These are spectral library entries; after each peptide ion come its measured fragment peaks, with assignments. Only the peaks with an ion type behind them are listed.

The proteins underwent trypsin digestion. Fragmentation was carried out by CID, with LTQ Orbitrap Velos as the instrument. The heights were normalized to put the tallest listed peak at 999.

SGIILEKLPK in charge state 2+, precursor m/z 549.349
226.1546	131	y2-H2O
230.1493	60	a3
244.1654	510	y2
258.1445	345	b3
343.2335	129	a4
353.2176	40	b4-H2O
357.2489	513	y3
371.2285	335	b4
420.7811	598	y7++
456.3159	104	a5
466.3020	59	b5-H2O
477.3235	323	y8++
484.3132	272	b5
485.3473	438	y4
505.8355	73	y9++
585.3597	73	a6
595.3426	96	b6-H2O
596.3808	42	y5-H2O
613.3550	359	b6
614.3890	488	y5
727.4702	999	y6
741.4501	248	b7
836.5245	89	b8-H2O
840.5551	619	y7
854.5339	797	b8
Assignment confidence: 99%